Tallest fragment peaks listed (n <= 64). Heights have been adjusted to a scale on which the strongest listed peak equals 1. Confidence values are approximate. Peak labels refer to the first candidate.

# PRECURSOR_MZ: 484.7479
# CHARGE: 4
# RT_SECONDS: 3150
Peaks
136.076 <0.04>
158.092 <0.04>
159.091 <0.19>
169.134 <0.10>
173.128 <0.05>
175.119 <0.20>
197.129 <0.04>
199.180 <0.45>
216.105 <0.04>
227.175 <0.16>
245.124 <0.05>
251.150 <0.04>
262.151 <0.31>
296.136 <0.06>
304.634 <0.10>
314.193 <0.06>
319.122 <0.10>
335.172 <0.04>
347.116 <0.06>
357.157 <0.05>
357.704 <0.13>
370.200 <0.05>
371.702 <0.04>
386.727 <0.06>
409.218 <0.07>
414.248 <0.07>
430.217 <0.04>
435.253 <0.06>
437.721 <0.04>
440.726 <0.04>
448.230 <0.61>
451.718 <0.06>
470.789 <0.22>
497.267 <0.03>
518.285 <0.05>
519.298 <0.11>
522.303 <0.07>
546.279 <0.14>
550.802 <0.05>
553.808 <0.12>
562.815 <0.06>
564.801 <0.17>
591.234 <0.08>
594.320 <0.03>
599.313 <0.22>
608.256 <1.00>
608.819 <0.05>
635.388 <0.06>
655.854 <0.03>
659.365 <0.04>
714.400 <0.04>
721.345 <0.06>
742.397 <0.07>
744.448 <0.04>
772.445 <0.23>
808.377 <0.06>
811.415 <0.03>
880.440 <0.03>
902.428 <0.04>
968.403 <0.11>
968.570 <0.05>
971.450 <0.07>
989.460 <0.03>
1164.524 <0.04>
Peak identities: 175.12 = y1+ +R, 262.15 = y2+ +S, 448.23 = y3+ +W, 608.26 = y4+ +C(cam), 304.63 = y4++, 721.35 = y5+ +L, 808.38 = y6+ +S, 968.40 = y7+ +C(cam), 1164.52 = y9+ +PV, 227.18 = b2+ +II, 522.30 = b5+ +SAH, 635.39 = b6+ +I, 772.45 = b7+ +H, 386.73 = b7++, 435.25 = b8++ +P, 968.57 = b9+ +V, 564.80 = b10++ +C(cam), 158.09 = y1-NH3+, 245.12 = y2-NH3+, 430.22 = y3-H2O+, 216.11 = y3-NH3++, 591.23 = y4-NH3+, 599.31 = b11-H2O++, 655.85 = b12-H2O++, 199.18 = a2+, 744.45 = a7+, 169.13 = int PV-CO, 197.13 = int PV, 251.15 = int HI, 296.14 = int SAH, 319.12 = int C(cam)W-CO, 347.12 = int C(cam)W, 357.16 = int PVC(cam), 409.22 = int ISAH, 159.09 = imm. W
Hits:
* IISAHIHPVC(cam)SLC(cam)WSR, 99%
Mods: carbamidomethylation on C10 and carbamidomethylation on C13; Matched intensity: 73%; Bonds covered: 12 of 15; From protein: Retinoblastoma-binding protein 5 (Rbbp5, Q8BX09); Taxon: Mus musculus; Measured neutral mass: 1934.962 Da

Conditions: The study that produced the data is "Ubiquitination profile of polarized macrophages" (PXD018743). Material from Mus musculus was analysed. The protease here was trypsin. The measurements used Q Exactive as the mass spectrometer and HCD for fragmentation.